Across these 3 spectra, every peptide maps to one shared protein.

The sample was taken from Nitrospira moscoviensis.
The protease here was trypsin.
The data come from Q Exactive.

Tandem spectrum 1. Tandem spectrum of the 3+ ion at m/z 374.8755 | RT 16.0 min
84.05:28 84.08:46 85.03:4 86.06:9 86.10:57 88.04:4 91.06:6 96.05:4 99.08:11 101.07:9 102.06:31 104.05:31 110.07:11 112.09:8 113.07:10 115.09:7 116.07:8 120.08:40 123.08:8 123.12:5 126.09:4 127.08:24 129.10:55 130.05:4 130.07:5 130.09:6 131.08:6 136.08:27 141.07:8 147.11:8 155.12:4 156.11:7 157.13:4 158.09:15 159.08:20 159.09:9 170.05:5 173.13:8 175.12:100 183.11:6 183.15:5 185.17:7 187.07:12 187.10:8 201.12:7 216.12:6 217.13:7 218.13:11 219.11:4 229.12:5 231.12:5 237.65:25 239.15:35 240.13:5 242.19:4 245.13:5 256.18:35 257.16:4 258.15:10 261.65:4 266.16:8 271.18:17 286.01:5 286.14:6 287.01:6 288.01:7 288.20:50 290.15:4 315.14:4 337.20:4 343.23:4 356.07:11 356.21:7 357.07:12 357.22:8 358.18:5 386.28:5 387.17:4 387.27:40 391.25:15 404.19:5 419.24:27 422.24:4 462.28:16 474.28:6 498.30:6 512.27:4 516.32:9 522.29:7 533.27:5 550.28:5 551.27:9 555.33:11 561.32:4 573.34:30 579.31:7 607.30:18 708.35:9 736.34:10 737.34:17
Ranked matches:
1. VRYMGEVLR | very strong
Annotated peaks: 84.05 -> Imm-E-H2O, 86.10 -> Imm-L/I, 102.06 -> Imm-E, 104.05 -> Imm-M, 112.09 -> Imm-R-NH3, 136.08 -> Imm-Y, 158.09 -> y1-NH3, 159.08 -> internal GE-CO, 175.12 -> y1, 187.07 -> internal GE, 201.12 -> internal EV-CO, 229.12 -> internal EV, 239.15 -> b2-NH3, 256.18 -> b2, 271.18 -> y2-NH3, 288.20 -> y2, 387.27 -> y3, 391.25 -> a3, 419.24 -> b3, 498.30 -> y4-H2O, 512.27 -> y8 2+, 516.32 -> y4, 522.29 -> a4, 550.28 -> b4, 555.33 -> y5-H2O, 573.34 -> y5, 579.31 -> a5, 607.30 -> b5, 708.35 -> a6, 736.34 -> b6

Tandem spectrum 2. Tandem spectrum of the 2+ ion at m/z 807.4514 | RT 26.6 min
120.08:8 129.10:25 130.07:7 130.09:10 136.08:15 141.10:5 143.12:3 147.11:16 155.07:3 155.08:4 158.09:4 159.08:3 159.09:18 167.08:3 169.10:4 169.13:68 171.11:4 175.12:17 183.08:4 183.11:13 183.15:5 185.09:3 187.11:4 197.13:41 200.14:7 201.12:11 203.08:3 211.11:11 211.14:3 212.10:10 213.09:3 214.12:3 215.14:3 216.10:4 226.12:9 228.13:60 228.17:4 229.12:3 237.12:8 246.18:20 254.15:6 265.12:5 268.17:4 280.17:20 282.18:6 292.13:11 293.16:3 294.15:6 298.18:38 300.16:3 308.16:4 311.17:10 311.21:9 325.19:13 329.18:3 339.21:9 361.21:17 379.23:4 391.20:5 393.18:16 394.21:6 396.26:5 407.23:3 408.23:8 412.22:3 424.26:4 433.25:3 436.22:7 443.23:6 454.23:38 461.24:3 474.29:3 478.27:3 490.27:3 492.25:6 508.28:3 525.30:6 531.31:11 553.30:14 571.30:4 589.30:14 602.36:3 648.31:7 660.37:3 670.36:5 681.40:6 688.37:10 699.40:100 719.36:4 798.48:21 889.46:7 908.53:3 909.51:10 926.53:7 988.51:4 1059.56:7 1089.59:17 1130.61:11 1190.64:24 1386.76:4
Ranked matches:
1. INPVTYQVPAGIDVK | very strong
Annotated peaks: 129.10 -> y1-H2O, 130.09 -> y1-NH3, 136.08 -> Imm-Y, 147.11 -> y1, 200.14 -> a2, 211.11 -> b2-NH3, 226.12 -> internal PAG, 228.13 -> b2, 228.17 -> y2-H2O, 246.18 -> y2, 268.17 -> internal VPA, 280.17 -> internal PVT-H2O, 298.18 -> internal PVT, 308.16 -> b3-NH3, 311.17 -> internal NPV, 325.19 -> b3, 339.21 -> internal PAGI, 361.21 -> y3, 391.20 -> internal YQV, 393.18 -> internal TYQ, 396.26 -> a4, 407.23 -> b4-NH3, 412.22 -> internal NPVT, 424.26 -> b4, 454.23 -> internal PAGID, 461.24 -> internal PVTY, 474.29 -> y4, 492.25 -> internal VTYQ, 508.28 -> b5-NH3, 525.30 -> b5, 531.31 -> y5, 553.30 -> internal PAGIDV, 589.30 -> internal PVTYQ, 602.36 -> y6, 660.37 -> a6, 670.36 -> b6-H2O, 681.40 -> y7-H2O, 688.37 -> b6, 699.40 -> y7, 798.48 -> y8, 908.53 -> y9-H2O, 909.51 -> y9-NH3, 926.53 -> y9, 1089.59 -> y10, 1190.64 -> y11, 1386.76 -> y13

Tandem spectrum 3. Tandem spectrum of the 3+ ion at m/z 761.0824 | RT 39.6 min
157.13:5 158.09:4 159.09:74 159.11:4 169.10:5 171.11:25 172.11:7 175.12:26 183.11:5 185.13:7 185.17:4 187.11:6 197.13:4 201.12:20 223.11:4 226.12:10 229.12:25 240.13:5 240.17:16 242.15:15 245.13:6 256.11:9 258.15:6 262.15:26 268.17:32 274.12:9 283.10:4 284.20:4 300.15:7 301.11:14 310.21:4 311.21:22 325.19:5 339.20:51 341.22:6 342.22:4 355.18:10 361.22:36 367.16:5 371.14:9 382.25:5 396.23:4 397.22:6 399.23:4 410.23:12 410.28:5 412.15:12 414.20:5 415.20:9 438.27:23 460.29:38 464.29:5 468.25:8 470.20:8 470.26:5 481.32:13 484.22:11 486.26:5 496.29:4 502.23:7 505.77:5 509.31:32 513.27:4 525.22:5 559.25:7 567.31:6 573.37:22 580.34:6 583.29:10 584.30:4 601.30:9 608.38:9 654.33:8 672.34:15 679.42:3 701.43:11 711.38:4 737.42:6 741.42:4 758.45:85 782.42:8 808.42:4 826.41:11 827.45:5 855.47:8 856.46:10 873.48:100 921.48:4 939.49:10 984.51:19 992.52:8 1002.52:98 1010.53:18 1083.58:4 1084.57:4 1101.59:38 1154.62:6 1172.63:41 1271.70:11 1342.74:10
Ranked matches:
1. LDWSVAPGIAVAVEN(+0.98)GQIVVSR | very strong
Annotated peaks: 157.13 -> internal IA-CO, 158.09 -> y1-NH3, 159.09 -> Imm-W, 169.10 -> internal AP, 171.11 -> internal VA, 172.11 -> y3-H2O 2+, 175.12 -> y1, 185.13 -> internal IA, 187.11 -> internal SV, 201.12 -> a2, 226.12 -> internal APG, 229.12 -> b2, 240.13 -> internal SVA-H2O, 242.15 -> internal QI, 245.13 -> y2-NH3, 256.11 -> internal WS-H2O, 258.15 -> internal SVA, 262.15 -> y2, 268.17 -> internal VAP, 274.12 -> internal WS, 284.20 -> internal IAV, 300.15 -> internal AVE, 301.11 -> internal N(+0.98)GQ, 325.19 -> internal VAPG, 339.20 -> internal APGI, 341.22 -> internal QIV, 342.22 -> y6-H2O 2+, 361.22 -> y3, 399.23 -> internal VAVE, 414.20 -> internal N(+0.98)GQI, 415.20 -> b3, 438.27 -> internal PGIAV, 460.29 -> y4, 484.22 -> b4-H2O, 502.23 -> b4, 509.31 -> internal PGIAVA, 573.37 -> y5, 583.29 -> b5-H2O, 601.30 -> b5, 654.33 -> b6-H2O, 672.34 -> b6, 701.43 -> y6, 741.42 -> y7-NH3, 758.45 -> y7, 826.41 -> b8, 855.47 -> y8-H2O, 856.46 -> y8-NH3, 873.48 -> y8, 921.48 -> b9-H2O, 939.49 -> b9, 984.51 -> y9-H2O, 992.52 -> b10-H2O, 1002.52 -> y9, 1010.53 -> b10, 1083.58 -> y10-H2O, 1084.57 -> y21 2+, 1101.59 -> y10, 1154.62 -> y11-H2O, 1172.63 -> y11, 1271.70 -> y12, 1342.74 -> y13

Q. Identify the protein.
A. Large ribosomal subunit protein uL6 (rplF, A0A0K2G9V7).

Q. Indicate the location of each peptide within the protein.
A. LDWSVAPGIAVAVENGQIVVSR (33-54), INPVTYQVPAGIDVK (110-124), VRYMGEVLR (162-170).

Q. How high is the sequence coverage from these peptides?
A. Out of 178 residues, 46; that is 26%.